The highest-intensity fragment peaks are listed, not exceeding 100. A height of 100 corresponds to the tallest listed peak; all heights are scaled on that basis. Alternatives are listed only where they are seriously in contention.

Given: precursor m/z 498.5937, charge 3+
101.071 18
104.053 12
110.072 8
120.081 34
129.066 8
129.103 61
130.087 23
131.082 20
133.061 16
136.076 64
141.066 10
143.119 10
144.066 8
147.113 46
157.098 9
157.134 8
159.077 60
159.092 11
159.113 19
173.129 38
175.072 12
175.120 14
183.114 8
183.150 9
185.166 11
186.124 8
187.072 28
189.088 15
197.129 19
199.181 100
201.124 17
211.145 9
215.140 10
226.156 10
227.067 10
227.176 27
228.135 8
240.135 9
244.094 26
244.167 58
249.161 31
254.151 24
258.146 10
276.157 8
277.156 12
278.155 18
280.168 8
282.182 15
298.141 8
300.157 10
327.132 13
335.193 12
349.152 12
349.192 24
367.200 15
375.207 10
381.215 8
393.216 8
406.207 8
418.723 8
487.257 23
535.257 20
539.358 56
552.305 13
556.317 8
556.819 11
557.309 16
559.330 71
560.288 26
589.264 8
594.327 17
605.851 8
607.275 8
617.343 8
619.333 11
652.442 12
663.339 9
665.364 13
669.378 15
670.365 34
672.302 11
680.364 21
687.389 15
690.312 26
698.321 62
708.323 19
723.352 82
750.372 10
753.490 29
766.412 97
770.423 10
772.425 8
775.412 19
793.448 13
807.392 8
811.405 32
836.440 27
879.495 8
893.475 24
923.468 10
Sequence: EKAYDTVQPIAMK
Conf.: firm
Other candidates: none close
Elemental formula: C66H108N16O21S | Monoisotopic mass: 1492.7596 Da | Precursor mass error: -0.2 ppm | Bonds covered: 8 of 12 | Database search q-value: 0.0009 | Observed mass: 1492.759 Da
Peaks accounted for: immonium Q at 101.071 | immonium M at 104.053 | y1-H2O+ at 129.103 | y1-NH3+ at 130.087 | immonium Y at 136.076 | y1+ at 147.113 | b2-H2O+ at 240.135 | b2+ at 258.146 | y2+ at 278.155 | y5++ at 280.168 | y3+ at 349.192 | y5+ at 559.330 | b5-H2O+ at 589.264 | b5+ at 607.275 | y6-NH3+ at 670.365 | y6+ at 687.389 | b6-H2O+ at 690.312 | b6+ at 708.323 | b7+ at 807.392

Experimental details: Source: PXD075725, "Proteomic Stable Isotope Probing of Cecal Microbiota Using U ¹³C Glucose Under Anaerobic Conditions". Sample details: organism: mouse cecal microbiota; treatment: 100% U-13C glucose labelling; medium: deoxygenated M9 medium with 0.3 g/L sodium thioglycolate; setting: anaerobic incubation. The digestion used trypsin. Instrument = Orbitrap Fusion Lumos; fragmentation = HCD.